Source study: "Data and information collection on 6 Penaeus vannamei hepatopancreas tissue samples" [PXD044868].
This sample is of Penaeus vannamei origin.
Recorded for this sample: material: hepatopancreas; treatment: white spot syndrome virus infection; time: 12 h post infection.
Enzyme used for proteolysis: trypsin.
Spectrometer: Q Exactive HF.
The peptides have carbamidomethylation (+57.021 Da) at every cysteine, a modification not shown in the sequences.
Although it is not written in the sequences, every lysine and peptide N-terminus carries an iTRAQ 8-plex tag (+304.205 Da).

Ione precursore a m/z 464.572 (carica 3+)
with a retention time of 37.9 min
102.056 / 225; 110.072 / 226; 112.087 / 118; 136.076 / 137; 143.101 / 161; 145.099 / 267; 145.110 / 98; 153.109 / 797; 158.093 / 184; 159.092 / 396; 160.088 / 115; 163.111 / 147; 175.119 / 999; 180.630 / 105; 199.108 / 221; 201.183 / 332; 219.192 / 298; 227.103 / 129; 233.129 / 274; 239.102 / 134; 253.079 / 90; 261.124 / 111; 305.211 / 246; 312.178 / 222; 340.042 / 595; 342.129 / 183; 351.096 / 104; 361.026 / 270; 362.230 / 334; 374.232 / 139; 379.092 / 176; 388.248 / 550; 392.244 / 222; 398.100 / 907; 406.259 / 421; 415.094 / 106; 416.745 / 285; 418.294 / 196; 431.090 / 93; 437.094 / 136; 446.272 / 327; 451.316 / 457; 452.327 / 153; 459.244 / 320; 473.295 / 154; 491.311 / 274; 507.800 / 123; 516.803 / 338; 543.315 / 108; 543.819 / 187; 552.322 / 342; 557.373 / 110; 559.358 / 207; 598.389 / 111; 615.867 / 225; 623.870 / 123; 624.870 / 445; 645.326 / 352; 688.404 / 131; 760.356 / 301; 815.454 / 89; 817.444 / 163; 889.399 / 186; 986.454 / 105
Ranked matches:
1) TPEDWFHR (confident)
Modifications: only the fixed ones
Backbone bonds with an ion: 7 of 7
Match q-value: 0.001
From protein: SET and MYND domain-containing protein 4 (C7M84_025109, A0A3R7PZ73)
Organism: Penaeus vannamei
Residues the ladder does not order: none
Peak assignments: 175.12 = y1, 406.26 = b1, 159.09 = immonium W, 645.33 = y4, 459.24 = y3, 760.36 = y5, 305.21 = whole tag, 110.07 = immonium H, 102.06 = immonium E, 312.18 = y2, 889.40 = y6, 158.09 = y1-NH3, 342.13 = int. PED, 112.09 = immonium R-NH3, 986.45 = y7